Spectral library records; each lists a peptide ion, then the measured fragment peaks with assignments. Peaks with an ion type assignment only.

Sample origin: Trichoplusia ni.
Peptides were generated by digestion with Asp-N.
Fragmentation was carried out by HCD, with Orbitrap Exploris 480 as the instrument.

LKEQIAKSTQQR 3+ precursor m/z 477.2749
225.16 12 b2-NH3
240.10 18 internal-EQ-H2O
242.19 16 b2
258.11 42 internal-EQ
371.19 19 internal-EQI
409.73 12 y7 2+
439.58 19 y11 3+
466.27 15 y8 2+
482.26 11 b4-NH3
532.29 22 y4
585.82 31 y10-H2O 2+
586.32 34 y10-NH3 2+
594.82 62 y10 2+
595.32 75 y10 2+ 13C
619.32 100 y5
650.36 14 y11-NH3 2+
658.87 68 y11 2+
747.41 50 y6
818.45 68 y7
931.54 40 y8
Chance of being right: 99%

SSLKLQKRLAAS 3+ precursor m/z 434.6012
147.08 98 a2
175.07 58 b2
177.09 31 y2
242.19 36 internal-LK
405.59 18 y11 3+
443.78 18 y8 2+
507.82 84 y9 2+
517.31 19 y5
555.36 59 y10-H2O 2+
563.36 47 b10 2+
564.37 100 y10 2+
598.88 86 b11 2+
607.88 99 y11 2+
645.40 35 y6
773.46 39 y7
886.55 84 y8
Chance of being right: 99%